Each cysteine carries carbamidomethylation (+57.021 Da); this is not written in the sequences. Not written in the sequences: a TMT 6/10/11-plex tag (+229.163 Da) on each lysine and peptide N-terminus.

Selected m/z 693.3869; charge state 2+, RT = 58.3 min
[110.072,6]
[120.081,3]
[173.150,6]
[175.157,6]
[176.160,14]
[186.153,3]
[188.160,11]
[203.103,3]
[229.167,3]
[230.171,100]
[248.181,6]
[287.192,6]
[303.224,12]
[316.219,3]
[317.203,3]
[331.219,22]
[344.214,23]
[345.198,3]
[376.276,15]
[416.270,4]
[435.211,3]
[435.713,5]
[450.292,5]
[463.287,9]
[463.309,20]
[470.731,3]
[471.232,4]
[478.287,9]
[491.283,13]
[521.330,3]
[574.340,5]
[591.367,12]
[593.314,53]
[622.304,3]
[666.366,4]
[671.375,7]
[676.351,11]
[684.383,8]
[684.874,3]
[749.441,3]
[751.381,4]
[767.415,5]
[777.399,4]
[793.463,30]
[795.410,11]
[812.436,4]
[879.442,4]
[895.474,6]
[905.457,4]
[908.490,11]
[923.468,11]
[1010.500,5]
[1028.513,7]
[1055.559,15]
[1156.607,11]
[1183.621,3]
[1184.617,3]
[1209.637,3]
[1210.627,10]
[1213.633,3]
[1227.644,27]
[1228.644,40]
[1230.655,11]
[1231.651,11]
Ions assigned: 120.081 is immonium F, 230.171 is tag ion, 303.224 is a1, 331.219 is b1, 376.276 is y1, 450.292 is a2, 463.309 is y2, 478.287 is b2, 574.340 is y3-17, 591.367 is y3, 593.314 is b3, 676.351 is b4-18, 684.383 is precursor-18(2+), 684.874 is precursor-17(2+), 767.415 is a5, 777.399 is b5-18, 793.463 is y5, 795.410 is b5, 895.474 is a6, 905.457 is b6-18, 908.490 is y6, 923.468 is b6, 1010.500 is b7, 1055.559 is y7
Sequence: TFDTTQSK
Certainty: very high, 99%
PTMs: only the fixed ones | Formula: C55[13C]8H102N12[15N]2O20 | Mass error: -0.8 ppm | Bond coverage: 6 of 7 | Order not shown by the fragments: none

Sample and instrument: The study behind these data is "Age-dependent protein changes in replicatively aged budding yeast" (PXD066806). The sample was taken from Saccharomyces cerevisiae. Sample details: strain: BY4743 (diploid); material: isolated nuclei. For digestion, trypsin was used. Instrument: Q Exactive.